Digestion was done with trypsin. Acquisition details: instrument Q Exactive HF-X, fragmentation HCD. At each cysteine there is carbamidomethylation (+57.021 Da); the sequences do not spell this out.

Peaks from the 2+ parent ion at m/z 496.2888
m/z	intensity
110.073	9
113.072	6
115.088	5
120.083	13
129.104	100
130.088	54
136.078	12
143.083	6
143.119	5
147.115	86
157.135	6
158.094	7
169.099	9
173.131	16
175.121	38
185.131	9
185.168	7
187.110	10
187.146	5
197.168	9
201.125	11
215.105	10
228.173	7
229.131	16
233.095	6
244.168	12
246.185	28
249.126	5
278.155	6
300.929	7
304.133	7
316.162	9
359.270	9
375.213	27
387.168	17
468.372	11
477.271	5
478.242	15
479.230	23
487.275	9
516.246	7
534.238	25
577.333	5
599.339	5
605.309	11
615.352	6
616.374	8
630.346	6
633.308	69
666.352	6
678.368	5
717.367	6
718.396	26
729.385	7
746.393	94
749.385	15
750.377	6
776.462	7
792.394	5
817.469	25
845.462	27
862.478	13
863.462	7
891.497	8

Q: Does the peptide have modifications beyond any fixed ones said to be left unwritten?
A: Modifications to report: none.

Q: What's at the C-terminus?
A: Lysine, K.

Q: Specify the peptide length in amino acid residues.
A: It contains 8 residues.

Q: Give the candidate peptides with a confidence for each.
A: {"RDDFVLVK": 0.99}

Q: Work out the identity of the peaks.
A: 120.083 [immonium F], 129.104 [y1-H2O], 130.088 [y1-NH3], 147.115 [y1], 228.173 [y2-H2O], 246.185 [y2], 359.270 [y3], 387.168 [b3], 534.238 [b4], 605.309 [a5], 633.308 [b5], 718.396 [a6], 746.393 [b6], 817.469 [a7], 845.462 [b7]